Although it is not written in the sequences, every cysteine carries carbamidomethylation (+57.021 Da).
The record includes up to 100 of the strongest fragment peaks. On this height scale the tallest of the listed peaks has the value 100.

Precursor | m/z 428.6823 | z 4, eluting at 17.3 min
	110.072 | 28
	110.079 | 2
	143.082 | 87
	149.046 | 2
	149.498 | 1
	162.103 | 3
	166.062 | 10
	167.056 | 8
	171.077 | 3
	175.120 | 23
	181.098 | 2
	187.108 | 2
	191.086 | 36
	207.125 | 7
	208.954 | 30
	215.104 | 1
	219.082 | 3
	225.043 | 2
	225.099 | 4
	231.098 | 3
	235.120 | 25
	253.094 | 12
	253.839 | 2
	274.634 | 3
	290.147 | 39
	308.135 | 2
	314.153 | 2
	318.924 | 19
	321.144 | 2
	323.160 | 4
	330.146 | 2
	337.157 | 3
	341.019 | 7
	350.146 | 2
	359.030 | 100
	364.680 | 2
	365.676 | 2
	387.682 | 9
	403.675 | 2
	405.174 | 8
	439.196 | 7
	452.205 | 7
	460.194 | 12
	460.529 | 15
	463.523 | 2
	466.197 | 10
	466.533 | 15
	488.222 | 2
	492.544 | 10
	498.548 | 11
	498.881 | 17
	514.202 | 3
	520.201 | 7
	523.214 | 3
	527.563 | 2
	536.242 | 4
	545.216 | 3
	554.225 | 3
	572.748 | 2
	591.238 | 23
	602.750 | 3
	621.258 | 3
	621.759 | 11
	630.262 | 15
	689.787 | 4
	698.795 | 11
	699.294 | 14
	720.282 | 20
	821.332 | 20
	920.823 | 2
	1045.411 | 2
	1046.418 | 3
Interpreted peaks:
175.120 y1+ +R
290.147 y2+ +D
405.174 y3+ +D
520.201 y4+ +D
591.238 y5+ +A
720.282 y6+ +E
821.332 y7+ +T
1045.411 y9+ +SH
523.214 y9++
572.748 y10++ +V
630.262 y11++ +D
698.795 y12++ +H
466.197 y12+++
498.548 y13+++ +P
219.082 b2+ +SM
621.258 y11-H2O++
689.787 y12-H2O++
191.086 a2+
350.146 int. PHD
439.196 int. HDVS
110.072 imm H
466.533 y12+++ 13C
498.881 y13+++ 13C
699.294 y12++ 13C
Candidates:
#1 SMPHDVSHTEADDDR - very high, 99%
Mods: none
Calculated mass: 1710.6904 Da
Mass error: +5.7 ppm
Intensity explained: 42%
Bond coverage: 12 of 14
From protein: Melanoregulin (MREG, Q8N565)
Location: 54-68
Organism: Homo sapiens
Order not shown by the fragments: S1-M2, S7-H8

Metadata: Origin (species): Homo sapiens. The fragmentation method was HCD.